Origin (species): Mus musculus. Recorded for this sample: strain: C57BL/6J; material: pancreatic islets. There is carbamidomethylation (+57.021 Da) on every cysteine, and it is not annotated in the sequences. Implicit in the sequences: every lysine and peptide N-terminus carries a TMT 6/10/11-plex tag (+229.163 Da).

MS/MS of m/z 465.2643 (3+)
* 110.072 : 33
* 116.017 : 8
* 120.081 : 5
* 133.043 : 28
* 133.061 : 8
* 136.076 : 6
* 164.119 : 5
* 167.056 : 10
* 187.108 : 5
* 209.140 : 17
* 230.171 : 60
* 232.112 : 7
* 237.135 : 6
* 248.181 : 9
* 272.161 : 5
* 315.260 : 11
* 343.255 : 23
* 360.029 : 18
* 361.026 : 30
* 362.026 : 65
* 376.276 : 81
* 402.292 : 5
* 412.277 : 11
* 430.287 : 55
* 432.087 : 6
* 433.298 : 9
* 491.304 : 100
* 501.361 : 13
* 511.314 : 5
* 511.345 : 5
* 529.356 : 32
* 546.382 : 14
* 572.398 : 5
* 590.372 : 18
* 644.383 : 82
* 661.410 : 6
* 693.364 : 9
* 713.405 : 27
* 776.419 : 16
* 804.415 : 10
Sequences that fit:
1. LSVDCVN[Deamidated]K - 99%
Modifications: deamidation on N7
Elemental formula: C54[13C]8H106N12[15N]2O19S
Calculated monoisotopic mass: 1392.7688 Da
Share of listed intensity explained: 64%
Bonds covered: 7 of 7
Protein: Synaptoporin (Synpr, Q8BGN8)
Neutral mass: 1392.771 Da
Labelled peaks: immonium C(cam) = 133.04, int. SV = 187.11, tag ion = 230.17, a1 = 315.26, b1 = 343.26, y1 = 376.28, a2 = 402.29, b2-H2O = 412.28, b2 = 430.29, y2 = 491.30, a3 = 501.36, b3-H2O = 511.35, b3 = 529.36, y3 = 590.37, b4 = 644.38, a5 = 776.42, b5 = 804.42